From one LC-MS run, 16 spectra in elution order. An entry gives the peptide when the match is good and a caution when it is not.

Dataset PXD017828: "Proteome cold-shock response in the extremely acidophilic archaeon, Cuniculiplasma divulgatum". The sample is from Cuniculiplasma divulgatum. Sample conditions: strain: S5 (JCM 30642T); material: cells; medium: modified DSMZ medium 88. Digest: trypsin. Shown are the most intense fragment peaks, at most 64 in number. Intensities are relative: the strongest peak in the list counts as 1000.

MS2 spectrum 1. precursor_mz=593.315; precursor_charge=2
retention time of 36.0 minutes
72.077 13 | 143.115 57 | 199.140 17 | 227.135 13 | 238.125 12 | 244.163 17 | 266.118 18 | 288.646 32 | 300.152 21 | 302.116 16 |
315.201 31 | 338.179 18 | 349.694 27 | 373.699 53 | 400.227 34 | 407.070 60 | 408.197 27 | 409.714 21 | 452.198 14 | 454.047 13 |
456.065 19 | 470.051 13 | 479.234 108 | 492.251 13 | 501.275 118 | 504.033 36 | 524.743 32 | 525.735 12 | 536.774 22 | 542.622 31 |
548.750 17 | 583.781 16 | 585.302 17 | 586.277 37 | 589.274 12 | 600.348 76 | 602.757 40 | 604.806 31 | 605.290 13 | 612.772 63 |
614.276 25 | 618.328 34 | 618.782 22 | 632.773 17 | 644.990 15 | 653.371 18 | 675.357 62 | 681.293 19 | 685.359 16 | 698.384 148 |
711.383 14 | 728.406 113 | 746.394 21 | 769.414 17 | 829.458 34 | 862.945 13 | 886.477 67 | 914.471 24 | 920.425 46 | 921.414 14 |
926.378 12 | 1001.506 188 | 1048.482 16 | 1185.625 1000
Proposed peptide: LADGTQVTQPR
Assignment confidence: 0.99
Fragment matches:
ion	m/z
b3	300.152
y3	400.227
y9-H2O++	492.251
y4	501.275
y10++	536.774
b6	586.277
y5	600.348
b7	685.359
y6-NH3	711.383
y6	728.406
y7	829.458
y8	886.477
b9	914.471
y9	1001.506
prec	1185.625

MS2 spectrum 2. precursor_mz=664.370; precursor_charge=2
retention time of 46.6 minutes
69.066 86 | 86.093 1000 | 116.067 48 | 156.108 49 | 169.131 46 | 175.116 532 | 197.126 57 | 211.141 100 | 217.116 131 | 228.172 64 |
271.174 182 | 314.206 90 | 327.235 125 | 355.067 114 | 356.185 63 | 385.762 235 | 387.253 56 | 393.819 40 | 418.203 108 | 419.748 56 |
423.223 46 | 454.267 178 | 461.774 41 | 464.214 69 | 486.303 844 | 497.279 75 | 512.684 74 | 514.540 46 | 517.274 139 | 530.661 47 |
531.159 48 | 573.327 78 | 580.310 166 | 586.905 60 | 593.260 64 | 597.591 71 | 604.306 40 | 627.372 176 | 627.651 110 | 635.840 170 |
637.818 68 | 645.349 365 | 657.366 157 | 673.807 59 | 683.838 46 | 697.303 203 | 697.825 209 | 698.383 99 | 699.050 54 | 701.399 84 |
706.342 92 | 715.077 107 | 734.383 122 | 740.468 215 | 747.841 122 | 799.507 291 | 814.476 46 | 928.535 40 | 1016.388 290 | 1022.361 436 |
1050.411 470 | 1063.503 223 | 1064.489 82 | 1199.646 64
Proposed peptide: KGDVNLAIVGADR
Assignment confidence: 0.90
Fragment matches:
ion	m/z
y1	175.116
y4	418.203
y5	517.274
b7	698.383
y7	701.399
y8	814.476
y9	928.535
y12	1199.646

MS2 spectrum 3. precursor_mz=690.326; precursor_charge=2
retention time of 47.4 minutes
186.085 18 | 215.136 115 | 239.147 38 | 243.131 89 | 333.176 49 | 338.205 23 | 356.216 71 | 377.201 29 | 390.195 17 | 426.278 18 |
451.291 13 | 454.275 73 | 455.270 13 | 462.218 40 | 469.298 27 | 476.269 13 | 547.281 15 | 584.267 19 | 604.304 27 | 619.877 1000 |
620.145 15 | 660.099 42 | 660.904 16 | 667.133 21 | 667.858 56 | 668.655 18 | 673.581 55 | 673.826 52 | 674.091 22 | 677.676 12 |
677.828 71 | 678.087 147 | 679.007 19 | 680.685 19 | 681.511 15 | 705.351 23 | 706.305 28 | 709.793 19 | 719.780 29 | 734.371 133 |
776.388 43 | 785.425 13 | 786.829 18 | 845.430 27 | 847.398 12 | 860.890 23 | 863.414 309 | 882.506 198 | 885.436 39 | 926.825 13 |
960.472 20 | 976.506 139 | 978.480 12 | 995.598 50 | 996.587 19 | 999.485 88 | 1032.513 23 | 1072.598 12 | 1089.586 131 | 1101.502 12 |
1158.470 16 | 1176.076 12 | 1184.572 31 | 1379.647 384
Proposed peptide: QGYADAGDVLGEGK
Assignment confidence: 0.90
Fragment matches:
ion	m/z
b2	186.085
y3	333.176
y4	390.195
y9	845.430
y10	960.472

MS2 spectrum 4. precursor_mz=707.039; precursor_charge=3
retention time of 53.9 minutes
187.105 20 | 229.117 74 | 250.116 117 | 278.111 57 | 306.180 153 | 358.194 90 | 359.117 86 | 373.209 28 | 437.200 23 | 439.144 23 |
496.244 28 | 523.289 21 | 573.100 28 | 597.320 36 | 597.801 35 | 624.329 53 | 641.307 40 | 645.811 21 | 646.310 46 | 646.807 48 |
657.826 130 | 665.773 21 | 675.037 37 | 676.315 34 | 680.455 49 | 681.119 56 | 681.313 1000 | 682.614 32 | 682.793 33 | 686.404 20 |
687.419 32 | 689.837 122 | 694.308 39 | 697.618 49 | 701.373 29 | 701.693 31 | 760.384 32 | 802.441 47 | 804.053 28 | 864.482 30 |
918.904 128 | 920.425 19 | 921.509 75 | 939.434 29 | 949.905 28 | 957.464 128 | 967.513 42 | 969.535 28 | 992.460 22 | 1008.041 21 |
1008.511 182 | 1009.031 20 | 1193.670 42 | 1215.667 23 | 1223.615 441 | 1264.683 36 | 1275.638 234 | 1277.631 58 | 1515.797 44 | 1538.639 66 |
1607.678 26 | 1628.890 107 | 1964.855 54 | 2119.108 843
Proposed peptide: NYNVINSVTNAKDPVITEK
Assignment confidence: 0.90
Fragment matches:
ion	m/z
a2	250.116
b2	278.111
y6	686.404
y13++	701.373
y16++	864.482
y17++	921.509
y11	1215.667
y14	1515.797
y15	1628.890
prec	2119.108

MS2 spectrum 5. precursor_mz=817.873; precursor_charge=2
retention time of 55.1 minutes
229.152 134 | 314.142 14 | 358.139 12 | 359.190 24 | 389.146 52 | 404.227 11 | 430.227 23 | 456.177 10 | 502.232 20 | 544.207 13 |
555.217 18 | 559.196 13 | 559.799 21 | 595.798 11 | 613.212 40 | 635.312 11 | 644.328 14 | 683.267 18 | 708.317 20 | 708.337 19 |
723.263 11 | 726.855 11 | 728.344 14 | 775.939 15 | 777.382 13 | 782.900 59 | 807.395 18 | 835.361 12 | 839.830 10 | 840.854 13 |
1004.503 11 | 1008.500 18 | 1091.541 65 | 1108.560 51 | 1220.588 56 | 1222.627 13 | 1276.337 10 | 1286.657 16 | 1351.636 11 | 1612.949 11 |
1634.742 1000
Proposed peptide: GEPMESFNLAEAPDK
Assignment confidence: 0.90
Fragment matches:
ion	m/z
y3	359.190
y4	430.227
b5	544.207
y9	1004.503
y10	1091.541
y11	1220.588
y12	1351.636
prec	1634.742

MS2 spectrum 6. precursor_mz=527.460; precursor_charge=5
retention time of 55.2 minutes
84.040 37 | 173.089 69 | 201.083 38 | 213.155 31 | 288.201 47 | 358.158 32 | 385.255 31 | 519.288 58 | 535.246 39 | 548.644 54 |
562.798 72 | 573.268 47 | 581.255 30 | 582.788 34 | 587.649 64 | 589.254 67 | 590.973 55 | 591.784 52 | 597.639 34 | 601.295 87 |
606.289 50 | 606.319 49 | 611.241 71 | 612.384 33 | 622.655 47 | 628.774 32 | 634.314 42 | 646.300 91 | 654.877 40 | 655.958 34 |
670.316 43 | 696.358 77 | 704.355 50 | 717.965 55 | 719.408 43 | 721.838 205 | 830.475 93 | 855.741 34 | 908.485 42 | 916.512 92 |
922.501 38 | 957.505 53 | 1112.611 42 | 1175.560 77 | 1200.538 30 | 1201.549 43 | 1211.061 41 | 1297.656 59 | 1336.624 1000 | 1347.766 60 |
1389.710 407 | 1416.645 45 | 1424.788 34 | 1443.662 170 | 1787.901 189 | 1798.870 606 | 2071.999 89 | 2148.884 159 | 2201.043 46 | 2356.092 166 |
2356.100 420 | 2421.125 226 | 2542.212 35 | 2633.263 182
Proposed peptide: VLGYEPEAAHHEVSFGQHEIDLR
Assignment confidence: 0.60
Fragment matches:
ion	m/z
y2	288.201
y10++	601.295
y21++	1211.061
y18	2071.999
y19	2201.043
y21	2421.125
prec	2633.263

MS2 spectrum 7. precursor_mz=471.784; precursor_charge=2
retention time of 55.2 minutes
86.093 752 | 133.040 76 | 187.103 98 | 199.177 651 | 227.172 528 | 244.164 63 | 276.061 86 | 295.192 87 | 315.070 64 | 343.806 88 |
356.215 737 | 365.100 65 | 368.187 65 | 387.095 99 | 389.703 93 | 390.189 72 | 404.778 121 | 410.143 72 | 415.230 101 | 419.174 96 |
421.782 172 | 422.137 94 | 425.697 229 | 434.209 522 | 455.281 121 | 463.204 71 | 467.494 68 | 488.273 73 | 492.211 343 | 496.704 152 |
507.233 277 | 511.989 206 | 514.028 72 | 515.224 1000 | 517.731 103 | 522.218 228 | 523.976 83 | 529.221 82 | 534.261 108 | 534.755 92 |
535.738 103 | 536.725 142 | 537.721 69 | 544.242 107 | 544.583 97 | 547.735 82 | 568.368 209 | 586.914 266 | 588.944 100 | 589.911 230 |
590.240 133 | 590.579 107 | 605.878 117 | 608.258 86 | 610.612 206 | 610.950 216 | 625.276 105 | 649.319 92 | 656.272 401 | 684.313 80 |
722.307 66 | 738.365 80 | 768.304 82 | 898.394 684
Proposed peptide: LLEVNNLK
Assignment confidence: 0.85
Fragment matches:
ion	m/z
a2	199.177
b2	227.172
b3	356.215
b4	455.281
y4	488.273

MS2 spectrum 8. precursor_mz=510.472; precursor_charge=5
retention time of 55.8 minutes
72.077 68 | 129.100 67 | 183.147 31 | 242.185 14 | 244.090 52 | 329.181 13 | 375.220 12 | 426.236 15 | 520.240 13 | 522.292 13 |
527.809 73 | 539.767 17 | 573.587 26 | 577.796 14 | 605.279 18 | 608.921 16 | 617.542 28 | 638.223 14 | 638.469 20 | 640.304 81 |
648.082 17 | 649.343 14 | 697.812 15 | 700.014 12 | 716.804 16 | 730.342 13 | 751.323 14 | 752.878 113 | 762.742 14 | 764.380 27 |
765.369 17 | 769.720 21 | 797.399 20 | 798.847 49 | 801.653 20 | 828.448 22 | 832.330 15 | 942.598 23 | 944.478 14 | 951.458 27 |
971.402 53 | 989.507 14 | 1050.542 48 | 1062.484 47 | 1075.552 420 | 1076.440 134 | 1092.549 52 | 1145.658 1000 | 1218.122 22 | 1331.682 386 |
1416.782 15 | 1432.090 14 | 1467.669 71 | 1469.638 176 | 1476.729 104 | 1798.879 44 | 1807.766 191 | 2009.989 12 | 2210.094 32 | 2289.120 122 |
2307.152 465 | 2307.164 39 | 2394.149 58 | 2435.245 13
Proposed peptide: IKPISDDERPEKPVFSTSFLDK
Assignment confidence: 0.90
Fragment matches:
ion	m/z
b2	242.185
y3	375.220
y4	522.292
y20+++	769.720
y7	797.399
y8	944.478
y21++	1218.122
y17	2009.989
y19	2210.094
y20-H2O	2289.120
y20	2307.152
y21	2435.245

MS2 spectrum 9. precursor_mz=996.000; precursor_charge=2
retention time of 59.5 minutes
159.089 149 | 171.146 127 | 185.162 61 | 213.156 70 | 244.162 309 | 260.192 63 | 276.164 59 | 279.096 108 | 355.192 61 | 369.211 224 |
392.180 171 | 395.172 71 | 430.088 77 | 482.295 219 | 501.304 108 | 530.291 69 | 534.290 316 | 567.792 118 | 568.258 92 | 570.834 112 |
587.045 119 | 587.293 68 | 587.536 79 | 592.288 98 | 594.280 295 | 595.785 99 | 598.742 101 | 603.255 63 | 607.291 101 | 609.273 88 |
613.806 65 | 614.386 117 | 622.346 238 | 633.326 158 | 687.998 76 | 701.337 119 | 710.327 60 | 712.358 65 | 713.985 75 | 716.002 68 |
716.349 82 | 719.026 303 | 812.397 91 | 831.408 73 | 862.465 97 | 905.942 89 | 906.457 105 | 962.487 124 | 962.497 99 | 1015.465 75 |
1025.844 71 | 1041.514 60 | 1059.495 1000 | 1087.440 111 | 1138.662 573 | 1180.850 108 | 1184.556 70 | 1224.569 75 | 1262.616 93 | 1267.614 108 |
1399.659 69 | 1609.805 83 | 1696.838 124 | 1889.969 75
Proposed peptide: ISQVEEDIQSNDYIPIK
Assignment confidence: 0.60
Fragment matches:
ion	m/z
y2	260.192
y7	862.465

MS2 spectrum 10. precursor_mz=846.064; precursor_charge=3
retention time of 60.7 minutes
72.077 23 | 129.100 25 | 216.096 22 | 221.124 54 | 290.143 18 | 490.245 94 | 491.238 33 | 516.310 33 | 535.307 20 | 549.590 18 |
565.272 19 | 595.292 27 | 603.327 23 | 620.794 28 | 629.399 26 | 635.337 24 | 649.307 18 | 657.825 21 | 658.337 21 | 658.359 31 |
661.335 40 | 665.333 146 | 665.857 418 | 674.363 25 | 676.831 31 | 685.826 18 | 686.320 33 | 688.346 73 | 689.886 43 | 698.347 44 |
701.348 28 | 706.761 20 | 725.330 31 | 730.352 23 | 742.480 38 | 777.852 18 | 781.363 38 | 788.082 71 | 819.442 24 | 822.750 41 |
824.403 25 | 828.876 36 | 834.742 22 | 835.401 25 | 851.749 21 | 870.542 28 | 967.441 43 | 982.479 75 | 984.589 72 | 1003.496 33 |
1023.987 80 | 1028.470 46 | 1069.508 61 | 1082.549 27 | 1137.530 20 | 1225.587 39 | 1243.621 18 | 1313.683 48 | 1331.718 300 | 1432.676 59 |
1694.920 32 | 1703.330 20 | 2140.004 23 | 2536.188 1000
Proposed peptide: QEHLSALMSDQAGVSSEYIPSMR
Assignment confidence: 0.90
Fragment matches:
ion	m/z
y4	490.245
b4-NH3	491.238
b5	595.292
y5	603.327
b11++	620.794
b6-NH3	649.307
b14-H2O++	725.330
b15++	777.852
b18++	967.441
y8	982.479
b19++	1023.987
y9	1069.508
y11	1225.587
prec	2536.188

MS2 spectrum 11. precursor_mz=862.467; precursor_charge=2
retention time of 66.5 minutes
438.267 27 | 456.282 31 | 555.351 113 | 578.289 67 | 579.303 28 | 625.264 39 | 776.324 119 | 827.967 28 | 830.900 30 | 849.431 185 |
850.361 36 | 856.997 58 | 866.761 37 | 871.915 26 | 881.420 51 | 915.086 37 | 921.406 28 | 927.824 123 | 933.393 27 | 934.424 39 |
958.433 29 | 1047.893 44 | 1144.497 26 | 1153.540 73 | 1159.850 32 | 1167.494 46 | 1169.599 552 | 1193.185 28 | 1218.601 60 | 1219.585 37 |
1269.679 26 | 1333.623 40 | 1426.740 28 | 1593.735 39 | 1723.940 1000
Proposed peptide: ALISAVPSLNPDWVNK
Assignment confidence: 0.60
Fragment matches:
ion	m/z
b5-H2O	438.267
b5	456.282
b6	555.351
y10	1169.599
y13	1426.740
prec	1723.940

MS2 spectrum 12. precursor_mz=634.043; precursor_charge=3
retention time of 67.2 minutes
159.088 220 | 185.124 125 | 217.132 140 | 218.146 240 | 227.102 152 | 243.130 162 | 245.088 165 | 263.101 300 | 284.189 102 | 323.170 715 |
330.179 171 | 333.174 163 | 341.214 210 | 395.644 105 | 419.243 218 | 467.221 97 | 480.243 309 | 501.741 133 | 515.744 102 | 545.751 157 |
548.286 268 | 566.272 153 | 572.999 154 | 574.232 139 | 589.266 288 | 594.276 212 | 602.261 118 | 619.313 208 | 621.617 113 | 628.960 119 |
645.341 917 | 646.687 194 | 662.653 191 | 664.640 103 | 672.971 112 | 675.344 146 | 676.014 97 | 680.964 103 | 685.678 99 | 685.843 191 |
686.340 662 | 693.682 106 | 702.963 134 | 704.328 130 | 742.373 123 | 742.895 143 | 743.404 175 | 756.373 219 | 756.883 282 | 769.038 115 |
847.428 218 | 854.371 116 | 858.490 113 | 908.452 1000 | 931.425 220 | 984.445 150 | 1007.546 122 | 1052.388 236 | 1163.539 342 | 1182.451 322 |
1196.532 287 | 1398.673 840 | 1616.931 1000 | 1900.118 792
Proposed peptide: LAVPIALSKPDSFILSTK
Assignment confidence: 0.60
Fragment matches:
ion	m/z
y16++	858.490
y9	1007.546
y15	1616.931
prec	1900.118

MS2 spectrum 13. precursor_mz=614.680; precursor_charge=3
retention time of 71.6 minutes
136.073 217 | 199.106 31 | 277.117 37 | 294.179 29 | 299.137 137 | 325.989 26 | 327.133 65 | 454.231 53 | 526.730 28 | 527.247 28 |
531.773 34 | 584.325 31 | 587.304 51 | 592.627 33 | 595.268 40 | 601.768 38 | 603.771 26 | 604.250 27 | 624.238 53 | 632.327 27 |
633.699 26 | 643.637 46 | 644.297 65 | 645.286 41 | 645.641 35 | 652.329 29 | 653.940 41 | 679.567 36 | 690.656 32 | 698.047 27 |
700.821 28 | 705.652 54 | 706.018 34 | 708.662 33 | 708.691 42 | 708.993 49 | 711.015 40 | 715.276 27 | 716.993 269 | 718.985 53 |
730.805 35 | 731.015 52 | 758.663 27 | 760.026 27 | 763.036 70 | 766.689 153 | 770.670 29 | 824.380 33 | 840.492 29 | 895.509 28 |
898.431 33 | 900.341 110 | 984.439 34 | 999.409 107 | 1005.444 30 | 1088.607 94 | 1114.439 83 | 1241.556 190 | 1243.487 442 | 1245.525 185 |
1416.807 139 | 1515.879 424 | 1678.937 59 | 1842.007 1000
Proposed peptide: YYVTVKPEQVLDIFK
Assignment confidence: 0.90
Fragment matches:
ion	m/z
immonium Y	136.073
y2	294.179
a2	299.137
b2	327.133
int(PEQV)	454.231
b4	527.247
y9	1088.607
y12	1416.807
y13	1515.879
y14	1678.937
prec	1842.007

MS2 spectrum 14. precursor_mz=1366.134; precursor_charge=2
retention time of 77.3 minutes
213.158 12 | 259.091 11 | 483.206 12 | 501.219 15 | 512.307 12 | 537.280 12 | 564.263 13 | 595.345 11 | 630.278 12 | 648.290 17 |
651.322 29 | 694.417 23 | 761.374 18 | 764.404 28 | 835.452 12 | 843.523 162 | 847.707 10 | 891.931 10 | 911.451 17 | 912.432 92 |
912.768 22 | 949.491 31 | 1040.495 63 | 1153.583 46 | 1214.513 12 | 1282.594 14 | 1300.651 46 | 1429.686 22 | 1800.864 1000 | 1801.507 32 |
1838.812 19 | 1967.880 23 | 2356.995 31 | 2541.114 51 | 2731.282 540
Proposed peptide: IVLASGDVEEC[Carbamidomethyl]IYDSMNALNYAQR
Assignment confidence: 0.90
Fragment matches:
ion	m/z
b2	213.158
y4	537.280
y5	651.322
y6	764.404
y7	835.452
y8	949.491
y11	1282.594
b18	1967.880
prec	2731.282

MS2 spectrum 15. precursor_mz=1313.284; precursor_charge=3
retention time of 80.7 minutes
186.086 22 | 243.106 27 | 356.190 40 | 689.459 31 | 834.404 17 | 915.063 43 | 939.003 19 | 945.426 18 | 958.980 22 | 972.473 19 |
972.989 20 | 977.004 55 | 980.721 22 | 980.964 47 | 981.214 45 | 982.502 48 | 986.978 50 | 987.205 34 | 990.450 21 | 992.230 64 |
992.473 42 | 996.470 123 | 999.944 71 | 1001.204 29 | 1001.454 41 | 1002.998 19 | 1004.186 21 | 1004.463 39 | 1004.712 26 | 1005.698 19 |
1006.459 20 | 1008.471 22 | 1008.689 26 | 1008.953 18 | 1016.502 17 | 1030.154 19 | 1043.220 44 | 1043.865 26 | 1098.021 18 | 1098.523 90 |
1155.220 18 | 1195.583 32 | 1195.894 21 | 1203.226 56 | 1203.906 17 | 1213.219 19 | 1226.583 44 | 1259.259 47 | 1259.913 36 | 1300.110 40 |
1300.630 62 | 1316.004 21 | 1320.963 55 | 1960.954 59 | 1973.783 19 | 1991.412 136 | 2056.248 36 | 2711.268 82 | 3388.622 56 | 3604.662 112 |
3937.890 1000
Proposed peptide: NAGITDPLEEIDVVELHDAYTSSEIQTYEDLGLC[Carbamidomethyl]K
Assignment confidence: 0.90
Fragment matches:
ion	m/z
b2	186.086
b3	243.106
b4	356.190
y7	834.404
y16-NH3++	945.426
b18-NH3++	972.473
b18++	980.964
b19++	1016.502
b20++	1098.021
y9	1098.523
y10	1226.583
b24++	1300.110
b18	1960.954

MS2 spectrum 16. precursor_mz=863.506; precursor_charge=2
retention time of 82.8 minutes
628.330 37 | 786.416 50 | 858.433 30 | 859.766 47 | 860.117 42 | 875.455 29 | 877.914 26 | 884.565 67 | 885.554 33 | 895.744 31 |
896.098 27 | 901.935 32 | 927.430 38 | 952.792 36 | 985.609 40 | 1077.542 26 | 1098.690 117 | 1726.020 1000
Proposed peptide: LDATNILTPIVSVITR
Assignment confidence: 0.30
Other contenders: LDATNIITPIVSVITR, 0.30
I/L variants: identical fragment masses.
Fragment matches (top candidate):
ion	m/z
b6	628.330
y8	884.565
y9	985.609
y10	1098.690
prec	1726.020